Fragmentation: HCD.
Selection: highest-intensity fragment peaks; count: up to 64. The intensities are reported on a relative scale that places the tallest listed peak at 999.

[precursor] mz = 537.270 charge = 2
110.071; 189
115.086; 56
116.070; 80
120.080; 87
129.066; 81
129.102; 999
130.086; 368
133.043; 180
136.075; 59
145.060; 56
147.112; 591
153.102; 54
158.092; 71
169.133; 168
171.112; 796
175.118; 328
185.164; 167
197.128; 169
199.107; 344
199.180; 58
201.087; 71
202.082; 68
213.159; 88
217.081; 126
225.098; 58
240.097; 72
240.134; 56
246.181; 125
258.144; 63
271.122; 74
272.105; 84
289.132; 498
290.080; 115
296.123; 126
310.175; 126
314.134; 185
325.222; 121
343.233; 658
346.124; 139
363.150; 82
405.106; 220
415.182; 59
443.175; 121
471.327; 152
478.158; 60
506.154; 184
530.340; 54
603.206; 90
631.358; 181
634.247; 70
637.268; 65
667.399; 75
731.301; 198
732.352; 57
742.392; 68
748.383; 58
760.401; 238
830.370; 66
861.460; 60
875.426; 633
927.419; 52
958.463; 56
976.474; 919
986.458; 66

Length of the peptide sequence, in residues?
It has 9 residues.

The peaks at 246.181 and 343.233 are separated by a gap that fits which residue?
The distance between the peaks is 97.052, which fits the residue mass of proline (P), 97.053.

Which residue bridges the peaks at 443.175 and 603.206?
The match is cysteine (C) with carbamidomethylation: gap 160.031, residue mass 160.031.

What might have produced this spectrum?
#1 PTDEC[+57.0215]KPVK: 0.99

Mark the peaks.
129.10 is y1-H2O | 130.09 is y1-NH3 | 133.04 is Imm-C(cam) | 147.11 is y1 | 169.13 is internal PV-CO | 171.11 is a2 | 197.13 is internal PV | 199.11 is b2 | 217.08 is internal TD | 246.18 is y2 | 289.13 is internal C[+57.0215]K | 290.08 is internal EC[+57.0215] | 296.12 is b3-H2O | 314.13 is b3 | 325.22 is y3-H2O | 343.23 is y3 | 346.12 is internal TDE | 405.11 is internal DEC[+57.0215] | 415.18 is a4 | 443.18 is b4 | 471.33 is y4 | 506.15 is internal TDEC[+57.0215] | 603.21 is b5 | 631.36 is y5 | 731.30 is b6 | 742.39 is y6-H2O | 760.40 is y6 | 875.43 is y7 | 927.42 is b8 | 958.46 is y8-H2O | 976.47 is y8

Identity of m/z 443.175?
For m/z 443.175, the assignment is b4: the first 4 residues (PTDE), charge 1+.

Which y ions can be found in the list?
y1, y2, y3, y4, y5, y6, y7 and y8.

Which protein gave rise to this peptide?
Serotransferrin (TF, P02787), residues 354 to 362.